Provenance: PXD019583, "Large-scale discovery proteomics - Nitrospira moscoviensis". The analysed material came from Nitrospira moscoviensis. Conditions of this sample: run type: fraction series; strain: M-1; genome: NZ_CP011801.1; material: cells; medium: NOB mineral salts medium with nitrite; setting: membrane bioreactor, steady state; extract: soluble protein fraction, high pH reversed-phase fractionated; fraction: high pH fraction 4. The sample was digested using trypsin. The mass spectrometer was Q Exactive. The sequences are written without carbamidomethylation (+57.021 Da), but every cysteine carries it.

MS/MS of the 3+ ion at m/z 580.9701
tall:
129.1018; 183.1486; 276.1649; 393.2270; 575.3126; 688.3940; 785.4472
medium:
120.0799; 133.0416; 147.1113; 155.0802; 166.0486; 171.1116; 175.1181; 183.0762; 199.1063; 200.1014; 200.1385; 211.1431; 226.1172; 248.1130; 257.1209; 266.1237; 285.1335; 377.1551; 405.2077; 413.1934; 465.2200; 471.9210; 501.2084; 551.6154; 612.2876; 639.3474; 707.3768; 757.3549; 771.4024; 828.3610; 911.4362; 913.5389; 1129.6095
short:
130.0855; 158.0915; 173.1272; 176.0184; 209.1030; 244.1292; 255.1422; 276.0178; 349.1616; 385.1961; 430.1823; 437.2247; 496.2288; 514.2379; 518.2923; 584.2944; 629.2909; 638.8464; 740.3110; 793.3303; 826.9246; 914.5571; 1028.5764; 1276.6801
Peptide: AQGAHFTDKPLGLETR
Estimated probability: 0.99
Cleavages seen: 14 of 15
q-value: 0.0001
Stretches of unproven order: A1-Q2
Interpreted peaks: 575.3126 -> y5, 785.4472 -> y7, 276.1649 -> y2, 688.3940 -> y6, 183.1486 -> int(PL-CO), 393.2270 -> y7(2+), 266.1237 -> int(GAH), 183.0762 -> b2-NH3, 171.1116 -> int(LG), 200.1014 -> b2, 175.1181 -> y1, 771.4024 -> y14(2+), 285.1335 -> int(HF), 211.1431 -> int(PL), 1129.6095 -> y10, 612.2876 -> b6, 913.5389 -> y8, 465.2200 -> b5, 413.1934 -> int(GAHF), 828.3610 -> b8, 405.2077 -> y3, 120.0799 -> immonium F, 639.3474 -> y11(2+) M+1, 257.1209 -> b3, 707.3768 -> y12(2+), 501.2084 -> int(HFTD), 638.8464 -> y11(2+), 437.2247 -> a5, 1276.6801 -> y11, 158.0915 -> y1-NH3, 244.1292 -> int(DK), 209.1030 -> int(AH), 584.2944 -> a6, 518.2923 -> y4, 826.9246 -> y15-NH3(2+), 1028.5764 -> y9